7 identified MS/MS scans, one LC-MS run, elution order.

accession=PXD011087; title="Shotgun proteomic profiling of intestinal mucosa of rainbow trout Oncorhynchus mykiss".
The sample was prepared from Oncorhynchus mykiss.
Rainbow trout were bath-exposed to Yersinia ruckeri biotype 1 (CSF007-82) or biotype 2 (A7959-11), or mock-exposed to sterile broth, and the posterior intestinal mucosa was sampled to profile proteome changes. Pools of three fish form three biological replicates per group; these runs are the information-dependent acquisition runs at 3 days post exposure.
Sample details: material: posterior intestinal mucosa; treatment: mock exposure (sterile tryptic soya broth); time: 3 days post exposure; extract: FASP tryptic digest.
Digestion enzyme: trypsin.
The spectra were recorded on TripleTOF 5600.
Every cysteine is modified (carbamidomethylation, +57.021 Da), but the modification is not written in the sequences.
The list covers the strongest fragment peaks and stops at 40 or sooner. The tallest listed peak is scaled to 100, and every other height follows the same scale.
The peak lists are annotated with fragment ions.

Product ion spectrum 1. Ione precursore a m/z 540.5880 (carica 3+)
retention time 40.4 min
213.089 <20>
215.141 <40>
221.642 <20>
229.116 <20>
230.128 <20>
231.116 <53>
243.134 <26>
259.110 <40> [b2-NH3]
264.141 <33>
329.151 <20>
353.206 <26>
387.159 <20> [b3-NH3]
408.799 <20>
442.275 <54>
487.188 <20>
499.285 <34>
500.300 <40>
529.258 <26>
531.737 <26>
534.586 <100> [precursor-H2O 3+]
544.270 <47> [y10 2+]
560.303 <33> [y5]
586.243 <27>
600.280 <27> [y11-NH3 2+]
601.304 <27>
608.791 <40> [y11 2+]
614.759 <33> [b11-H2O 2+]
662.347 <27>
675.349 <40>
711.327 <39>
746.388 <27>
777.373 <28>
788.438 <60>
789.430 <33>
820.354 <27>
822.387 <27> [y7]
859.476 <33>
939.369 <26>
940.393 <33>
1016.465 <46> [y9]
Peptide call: QFQEAGHFDADNIK (90%)
Share of listed intensity explained: 31% | Order not shown by the fragments: Q1-Q3, G6-H7, F8-D9, A10-K14

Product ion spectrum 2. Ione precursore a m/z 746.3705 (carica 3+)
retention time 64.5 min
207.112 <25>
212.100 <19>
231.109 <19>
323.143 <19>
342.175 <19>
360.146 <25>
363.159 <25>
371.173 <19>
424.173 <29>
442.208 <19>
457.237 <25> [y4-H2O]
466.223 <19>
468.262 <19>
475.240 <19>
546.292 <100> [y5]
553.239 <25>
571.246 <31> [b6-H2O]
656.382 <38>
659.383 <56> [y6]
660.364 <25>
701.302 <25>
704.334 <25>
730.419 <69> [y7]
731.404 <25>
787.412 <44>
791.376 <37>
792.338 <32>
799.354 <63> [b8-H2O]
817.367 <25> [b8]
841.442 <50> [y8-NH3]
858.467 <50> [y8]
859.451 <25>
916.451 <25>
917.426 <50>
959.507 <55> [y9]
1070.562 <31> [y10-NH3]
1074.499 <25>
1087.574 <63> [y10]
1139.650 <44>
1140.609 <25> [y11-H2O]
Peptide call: EAGTTEEVVYAQTQAIADNVK (90%)
Share of listed intensity explained: 47% | Order not shown by the fragments: E1-V8, V9-A11, A17-K21

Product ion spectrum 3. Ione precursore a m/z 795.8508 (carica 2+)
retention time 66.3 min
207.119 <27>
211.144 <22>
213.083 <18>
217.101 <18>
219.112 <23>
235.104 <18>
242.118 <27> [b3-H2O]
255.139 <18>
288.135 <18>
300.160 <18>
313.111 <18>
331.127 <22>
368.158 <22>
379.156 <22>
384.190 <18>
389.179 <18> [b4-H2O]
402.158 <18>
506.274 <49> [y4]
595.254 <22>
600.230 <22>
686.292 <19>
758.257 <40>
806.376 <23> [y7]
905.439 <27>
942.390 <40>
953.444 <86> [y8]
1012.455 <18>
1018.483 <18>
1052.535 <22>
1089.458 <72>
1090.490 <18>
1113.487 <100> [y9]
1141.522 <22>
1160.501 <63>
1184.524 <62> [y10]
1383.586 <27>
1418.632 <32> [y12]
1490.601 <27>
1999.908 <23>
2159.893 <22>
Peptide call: TASFACFANDFSPR (90%)
Share of listed intensity explained: 33% | Order not shown by the fragments: T1-A2, S3-F4, A8-D10, F11-R14

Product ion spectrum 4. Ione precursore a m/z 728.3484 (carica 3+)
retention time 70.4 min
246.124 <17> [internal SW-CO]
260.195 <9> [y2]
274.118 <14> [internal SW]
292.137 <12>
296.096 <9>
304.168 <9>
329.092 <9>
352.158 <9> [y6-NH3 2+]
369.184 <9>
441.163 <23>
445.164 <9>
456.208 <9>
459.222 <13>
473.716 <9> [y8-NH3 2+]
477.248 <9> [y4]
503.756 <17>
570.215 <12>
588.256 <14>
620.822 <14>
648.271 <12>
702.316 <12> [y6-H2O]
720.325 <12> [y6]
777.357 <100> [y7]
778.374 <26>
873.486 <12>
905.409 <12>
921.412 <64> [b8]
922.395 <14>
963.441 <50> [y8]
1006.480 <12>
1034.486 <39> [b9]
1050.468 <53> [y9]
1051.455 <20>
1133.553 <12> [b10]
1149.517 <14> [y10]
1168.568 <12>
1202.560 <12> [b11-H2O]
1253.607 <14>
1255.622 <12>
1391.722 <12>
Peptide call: ESSHFIYGIVSWGDQCGLK (90%)
Share of listed intensity explained: 58% | Order not shown by the fragments: E1-G8, D14-Q15, C16-G17, L18-K19

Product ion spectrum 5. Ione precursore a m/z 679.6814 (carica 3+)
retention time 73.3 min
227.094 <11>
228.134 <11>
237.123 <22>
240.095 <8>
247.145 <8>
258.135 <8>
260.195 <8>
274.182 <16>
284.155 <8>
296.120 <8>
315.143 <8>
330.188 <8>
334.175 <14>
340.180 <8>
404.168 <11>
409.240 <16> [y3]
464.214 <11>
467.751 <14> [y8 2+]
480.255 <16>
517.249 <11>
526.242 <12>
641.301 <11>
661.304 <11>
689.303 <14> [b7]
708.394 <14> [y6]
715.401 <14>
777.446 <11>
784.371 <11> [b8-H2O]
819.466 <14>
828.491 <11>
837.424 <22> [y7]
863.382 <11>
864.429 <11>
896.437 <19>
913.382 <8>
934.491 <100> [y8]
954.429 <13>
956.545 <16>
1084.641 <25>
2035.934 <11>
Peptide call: TSNTLGDITSIPELADYVK (90%)
Share of listed intensity explained: 33% | Order not shown by the fragments: T1-D7, I8-I11, L14-D16, Y17-K19

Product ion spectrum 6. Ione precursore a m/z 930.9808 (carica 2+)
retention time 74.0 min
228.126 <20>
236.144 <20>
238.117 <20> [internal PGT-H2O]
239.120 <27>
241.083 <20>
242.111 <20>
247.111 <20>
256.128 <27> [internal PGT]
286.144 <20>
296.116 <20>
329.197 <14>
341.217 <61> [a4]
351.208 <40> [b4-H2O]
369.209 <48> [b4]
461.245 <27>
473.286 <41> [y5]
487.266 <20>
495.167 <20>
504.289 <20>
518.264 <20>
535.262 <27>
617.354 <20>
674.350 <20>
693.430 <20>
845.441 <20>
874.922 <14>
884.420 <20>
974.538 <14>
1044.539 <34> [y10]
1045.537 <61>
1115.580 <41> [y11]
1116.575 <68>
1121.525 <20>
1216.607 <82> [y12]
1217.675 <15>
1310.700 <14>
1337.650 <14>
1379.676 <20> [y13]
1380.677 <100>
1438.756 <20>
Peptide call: LPGTIYTAAEEIEALGGR (90%)
Share of listed intensity explained: 35% | Order not shown by the fragments: L1-T4, A9-E13, A14-R18

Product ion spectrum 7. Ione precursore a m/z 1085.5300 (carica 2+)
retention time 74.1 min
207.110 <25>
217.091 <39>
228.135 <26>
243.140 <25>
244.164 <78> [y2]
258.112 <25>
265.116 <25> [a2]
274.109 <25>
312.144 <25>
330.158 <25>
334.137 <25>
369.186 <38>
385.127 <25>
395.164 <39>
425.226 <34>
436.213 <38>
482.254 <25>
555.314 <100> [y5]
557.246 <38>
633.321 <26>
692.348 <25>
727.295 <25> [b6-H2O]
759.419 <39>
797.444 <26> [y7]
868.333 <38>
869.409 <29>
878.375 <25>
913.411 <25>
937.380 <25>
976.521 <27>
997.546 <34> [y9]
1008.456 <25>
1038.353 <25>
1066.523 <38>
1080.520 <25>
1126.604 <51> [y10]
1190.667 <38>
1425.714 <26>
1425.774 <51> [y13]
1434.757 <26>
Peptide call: EYFGTFGEIESIELPVDPK (90%)
Share of listed intensity explained: 29% | Order not shown by the fragments: E1-F6, G7-I9, S11-I12, E13-L14, P15-D17, P18-K19